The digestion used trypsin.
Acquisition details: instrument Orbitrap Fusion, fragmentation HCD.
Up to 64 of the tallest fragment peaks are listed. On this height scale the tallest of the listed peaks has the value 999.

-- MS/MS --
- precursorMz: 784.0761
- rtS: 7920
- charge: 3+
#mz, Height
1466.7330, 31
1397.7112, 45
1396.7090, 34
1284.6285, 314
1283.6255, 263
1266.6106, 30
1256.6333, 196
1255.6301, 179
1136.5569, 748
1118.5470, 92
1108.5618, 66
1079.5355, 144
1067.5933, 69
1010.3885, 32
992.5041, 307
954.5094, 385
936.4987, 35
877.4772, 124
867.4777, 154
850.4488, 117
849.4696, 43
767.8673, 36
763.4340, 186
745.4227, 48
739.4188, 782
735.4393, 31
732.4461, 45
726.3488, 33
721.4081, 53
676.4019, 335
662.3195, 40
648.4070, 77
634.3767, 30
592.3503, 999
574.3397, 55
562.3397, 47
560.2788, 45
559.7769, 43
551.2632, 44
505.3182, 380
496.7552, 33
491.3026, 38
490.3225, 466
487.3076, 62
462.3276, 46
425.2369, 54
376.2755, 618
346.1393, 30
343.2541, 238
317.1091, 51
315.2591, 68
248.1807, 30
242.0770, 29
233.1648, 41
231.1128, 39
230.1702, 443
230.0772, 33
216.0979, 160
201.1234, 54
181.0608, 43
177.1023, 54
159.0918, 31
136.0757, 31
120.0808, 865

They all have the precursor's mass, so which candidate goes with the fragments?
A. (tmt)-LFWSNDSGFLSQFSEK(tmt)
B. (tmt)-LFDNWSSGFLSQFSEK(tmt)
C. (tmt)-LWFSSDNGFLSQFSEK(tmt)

Answer A: (tmt)-LFWSNDSGFLSQFSEK(tmt).

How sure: 99%
Annotated peaks:
m/z 376.2755: y1
m/z 505.3182: y2
m/z 592.3503: y3
m/z 739.4188: y4
m/z 867.4777: y5
m/z 954.5094: y6
m/z 1067.5933: y7
m/z 343.2541: b1
m/z 490.3225: b2
m/z 676.4019: b3
m/z 763.4340: b4
m/z 877.4772: b5
m/z 992.5041: b6
m/z 1079.5355: b7
m/z 1136.5569: b8
m/z 1283.6255: b9
m/z 1396.7090: b10
m/z 487.3076: y2-H2O
m/z 574.3397: y3-H2O
m/z 721.4081: y4-H2O
m/z 849.4696: y5-H2O
m/z 850.4488: y5-NH3
m/z 425.2369: y5-H2O++
m/z 936.4987: y6-H2O
m/z 745.4227: b4-H2O
m/z 1118.5470: b8-H2O
m/z 1266.6106: b9-NH3
m/z 315.2591: a1
m/z 462.3276: a2
m/z 648.4070: a3
m/z 735.4393: a4
m/z 1108.5618: a8
m/z 1255.6301: a9
m/z 201.1234: internal LS
m/z 216.0979: internal SQ
m/z 230.0772: internal ND
m/z 317.1091: internal SND
m/z 120.0808: imm F
m/z 159.0918: imm W
m/z 230.1702: cleaved tag
m/z 1256.6333: a9 isotope
m/z 1284.6285: b9 isotope
m/z 1397.7112: b10 isotope